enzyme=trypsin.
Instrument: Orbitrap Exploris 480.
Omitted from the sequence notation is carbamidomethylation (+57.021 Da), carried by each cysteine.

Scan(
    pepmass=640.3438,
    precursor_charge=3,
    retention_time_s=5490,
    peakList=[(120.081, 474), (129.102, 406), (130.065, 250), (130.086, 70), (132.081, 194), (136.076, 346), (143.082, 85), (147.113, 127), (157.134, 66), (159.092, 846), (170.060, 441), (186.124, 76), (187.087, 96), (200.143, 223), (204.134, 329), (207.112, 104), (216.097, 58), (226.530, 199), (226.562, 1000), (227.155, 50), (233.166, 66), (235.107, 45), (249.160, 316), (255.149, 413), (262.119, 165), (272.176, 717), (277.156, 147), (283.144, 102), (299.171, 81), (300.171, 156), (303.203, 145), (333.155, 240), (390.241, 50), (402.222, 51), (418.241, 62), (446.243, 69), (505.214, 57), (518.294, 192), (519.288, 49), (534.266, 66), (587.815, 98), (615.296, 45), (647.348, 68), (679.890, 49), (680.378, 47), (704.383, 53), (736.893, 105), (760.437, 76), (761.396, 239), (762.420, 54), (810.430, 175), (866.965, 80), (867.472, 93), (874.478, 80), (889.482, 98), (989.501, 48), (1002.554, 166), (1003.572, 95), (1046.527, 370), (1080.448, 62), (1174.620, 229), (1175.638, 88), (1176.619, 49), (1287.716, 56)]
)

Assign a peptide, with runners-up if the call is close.
* WLFNALKGDLGWSQVGK 99%

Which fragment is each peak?
147.11 = y1, 204.13 = y2, 303.20 = y3, 518.29 = y5, 761.40 = y7, 874.48 = y8, 989.50 = y9, 1046.53 = y10, 1174.62 = y11, 587.82 = y11 2+, 1287.72 = y12, 736.89 = y14 2+, 810.43 = y15 2+, 866.97 = y16 2+, 300.17 = b2, 129.10 = y1-H2O, 130.09 = y1-NH3, 186.12 = y2-H2O, 615.30 = b5-NH3, 272.18 = a2, 216.10 = internal-SQ, 262.12 = internal-FN, 299.17 = internal-NAL, 333.16 = internal-FNA, 446.24 = internal-LFNA, 120.08 = F immonium, 159.09 = W immonium, 867.47 = y16 2+ 13C

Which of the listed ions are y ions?
y1, y2, y3, y5, y7, y8, y9, y10, y11, y12, y14, y15 and y16.

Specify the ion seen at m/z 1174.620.
m/z 1174.620 is labelled y11, which refers to the last 11 residues (KGDLGWSQVGK), charge 1+.

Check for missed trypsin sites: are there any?
Missed cleavage count: 1; located after K7.